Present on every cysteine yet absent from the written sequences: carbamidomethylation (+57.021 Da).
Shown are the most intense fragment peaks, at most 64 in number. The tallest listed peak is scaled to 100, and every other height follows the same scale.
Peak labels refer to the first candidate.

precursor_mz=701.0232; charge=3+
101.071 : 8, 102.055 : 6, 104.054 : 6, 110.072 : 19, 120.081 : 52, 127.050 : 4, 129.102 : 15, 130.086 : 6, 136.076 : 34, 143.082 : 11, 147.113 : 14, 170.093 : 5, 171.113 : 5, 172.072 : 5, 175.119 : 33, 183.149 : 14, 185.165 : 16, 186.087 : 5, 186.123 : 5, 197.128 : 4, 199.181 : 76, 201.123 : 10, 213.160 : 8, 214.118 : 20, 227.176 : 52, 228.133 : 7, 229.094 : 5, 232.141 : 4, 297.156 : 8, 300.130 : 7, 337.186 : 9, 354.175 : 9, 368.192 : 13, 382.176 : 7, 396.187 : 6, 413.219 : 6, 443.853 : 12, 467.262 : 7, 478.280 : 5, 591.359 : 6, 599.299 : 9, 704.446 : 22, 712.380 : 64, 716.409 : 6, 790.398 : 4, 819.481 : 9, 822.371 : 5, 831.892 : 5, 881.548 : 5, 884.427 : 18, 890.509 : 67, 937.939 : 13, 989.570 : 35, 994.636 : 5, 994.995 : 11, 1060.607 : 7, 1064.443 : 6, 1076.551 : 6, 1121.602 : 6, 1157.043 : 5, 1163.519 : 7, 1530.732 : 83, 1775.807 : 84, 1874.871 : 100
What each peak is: no ion series assigned
Peptide call: unidentified
Measured neutral mass: 2100.048 Da

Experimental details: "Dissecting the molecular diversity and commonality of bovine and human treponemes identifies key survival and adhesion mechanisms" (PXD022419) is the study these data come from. Sample details: material: cell pellet. The peptides come from proteins digested with trypsin. Source instrument: Q Exactive.